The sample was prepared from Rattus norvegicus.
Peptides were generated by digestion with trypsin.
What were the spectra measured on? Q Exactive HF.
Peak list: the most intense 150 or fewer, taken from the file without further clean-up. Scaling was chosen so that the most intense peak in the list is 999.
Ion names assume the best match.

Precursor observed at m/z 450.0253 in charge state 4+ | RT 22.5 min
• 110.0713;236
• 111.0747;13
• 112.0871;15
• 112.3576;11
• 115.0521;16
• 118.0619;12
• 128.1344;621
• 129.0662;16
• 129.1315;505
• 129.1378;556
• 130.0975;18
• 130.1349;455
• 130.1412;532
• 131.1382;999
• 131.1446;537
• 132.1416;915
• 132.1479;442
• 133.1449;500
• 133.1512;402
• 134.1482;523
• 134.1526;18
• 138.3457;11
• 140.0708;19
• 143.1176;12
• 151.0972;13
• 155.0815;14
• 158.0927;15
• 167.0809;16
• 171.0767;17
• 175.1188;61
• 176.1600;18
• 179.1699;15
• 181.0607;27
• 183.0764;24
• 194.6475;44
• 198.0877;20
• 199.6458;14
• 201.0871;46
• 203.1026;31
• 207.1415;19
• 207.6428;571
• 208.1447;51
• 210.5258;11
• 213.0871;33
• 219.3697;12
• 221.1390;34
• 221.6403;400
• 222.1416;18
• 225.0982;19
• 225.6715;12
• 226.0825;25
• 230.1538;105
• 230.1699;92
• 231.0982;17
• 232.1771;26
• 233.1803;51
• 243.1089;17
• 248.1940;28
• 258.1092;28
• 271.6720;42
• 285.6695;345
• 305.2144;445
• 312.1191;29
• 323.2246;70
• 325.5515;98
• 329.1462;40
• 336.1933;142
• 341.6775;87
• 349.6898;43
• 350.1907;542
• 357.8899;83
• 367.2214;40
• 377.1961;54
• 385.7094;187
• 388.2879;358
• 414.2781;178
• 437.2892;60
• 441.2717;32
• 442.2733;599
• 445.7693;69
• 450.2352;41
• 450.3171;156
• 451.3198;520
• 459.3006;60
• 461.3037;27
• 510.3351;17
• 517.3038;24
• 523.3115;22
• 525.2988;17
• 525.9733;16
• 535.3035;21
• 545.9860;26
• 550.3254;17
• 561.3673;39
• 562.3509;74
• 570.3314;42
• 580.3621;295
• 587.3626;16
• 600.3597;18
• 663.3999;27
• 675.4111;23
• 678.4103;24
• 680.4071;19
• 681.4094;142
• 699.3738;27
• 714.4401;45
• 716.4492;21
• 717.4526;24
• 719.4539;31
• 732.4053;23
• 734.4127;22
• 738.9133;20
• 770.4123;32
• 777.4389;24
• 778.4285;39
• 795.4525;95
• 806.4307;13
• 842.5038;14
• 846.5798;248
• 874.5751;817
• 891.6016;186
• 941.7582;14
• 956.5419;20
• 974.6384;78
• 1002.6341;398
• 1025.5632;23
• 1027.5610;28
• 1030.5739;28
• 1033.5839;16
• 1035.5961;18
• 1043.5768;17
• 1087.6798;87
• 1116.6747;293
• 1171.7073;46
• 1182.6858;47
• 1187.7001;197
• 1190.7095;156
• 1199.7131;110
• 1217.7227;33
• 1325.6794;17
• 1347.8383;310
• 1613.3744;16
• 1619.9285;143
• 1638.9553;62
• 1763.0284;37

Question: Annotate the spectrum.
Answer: 580.3621 -> y2 | 681.4094 -> y3 | 795.4525 -> y4 | 678.4103 -> y6^2 | 442.2733 -> b1 | 221.6403 -> b1^2 | 874.5751 -> b2 | 1002.6341 -> b3 | 1116.6747 -> b4 | 1217.7227 -> b5 | 562.3509 -> y2-H2O | 663.3999 -> y3-H2O | 777.4389 -> y4-H2O | 778.4285 -> y4-NH3 | 550.3254 -> b4-NH3^2 | 1199.7131 -> b5-H2O | 600.3597 -> b5-H2O^2 | 414.2781 -> a1 | 846.5798 -> a2 | 974.6384 -> a3 | 445.7693 -> precursor-NH3^4 | 203.1026 -> internal TE-CO | 213.0871 -> internal TE-H2O | 231.0982 -> internal TE | 243.1089 -> internal QN | 561.3673 -> internal K[TMTpro]Q | 675.4111 -> internal K[TMTpro]QN | 110.0713 -> imm. H | 305.2144 -> intact tag | 128.1344 -> reporter ion | 129.1315 -> reporter ion | 129.1378 -> reporter ion | 130.1349 -> reporter ion | 130.1412 -> reporter ion | 131.1382 -> reporter ion | 131.1446 -> reporter ion | 132.1416 -> reporter ion | 132.1479 -> reporter ion | 133.1449 -> reporter ion | 133.1512 -> reporter ion | 134.1482 -> reporter ion | 134.1526 -> reporter ion | 111.0747 -> imm. H iso1 | 222.1416 -> b1^2 iso1

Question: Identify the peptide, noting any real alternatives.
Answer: [TMTpro]-HK[TMTpro]QNTEK[TMTpro]
Confidence: 99%
Not ruled out: none in contention